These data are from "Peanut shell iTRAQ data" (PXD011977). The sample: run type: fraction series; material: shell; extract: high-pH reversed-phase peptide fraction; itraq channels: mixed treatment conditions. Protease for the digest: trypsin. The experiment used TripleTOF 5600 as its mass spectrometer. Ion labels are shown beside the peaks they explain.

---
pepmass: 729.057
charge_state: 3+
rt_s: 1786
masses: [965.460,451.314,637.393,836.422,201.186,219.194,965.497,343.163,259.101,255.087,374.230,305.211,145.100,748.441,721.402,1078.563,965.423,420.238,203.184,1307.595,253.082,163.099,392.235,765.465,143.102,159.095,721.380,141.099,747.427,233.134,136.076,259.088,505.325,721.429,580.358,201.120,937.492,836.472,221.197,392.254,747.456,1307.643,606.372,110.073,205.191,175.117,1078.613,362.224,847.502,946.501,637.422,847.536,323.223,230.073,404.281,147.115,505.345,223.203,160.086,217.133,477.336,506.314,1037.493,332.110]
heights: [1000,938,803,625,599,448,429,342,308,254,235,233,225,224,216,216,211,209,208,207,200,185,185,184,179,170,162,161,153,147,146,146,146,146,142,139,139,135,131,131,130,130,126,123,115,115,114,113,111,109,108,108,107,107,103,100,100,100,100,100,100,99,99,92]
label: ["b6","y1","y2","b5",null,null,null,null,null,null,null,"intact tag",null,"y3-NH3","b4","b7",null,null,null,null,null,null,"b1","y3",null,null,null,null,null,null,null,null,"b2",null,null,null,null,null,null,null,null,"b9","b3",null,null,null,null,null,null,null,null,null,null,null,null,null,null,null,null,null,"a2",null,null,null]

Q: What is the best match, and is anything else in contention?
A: (itraq8)-SLTDDEINDLQWK(itraq8)
Estimated confidence: 99%

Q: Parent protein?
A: phenylalanine--tRNA ligase (Ahy_A04g018428, A0A444ZLT3), residues 407 to 419.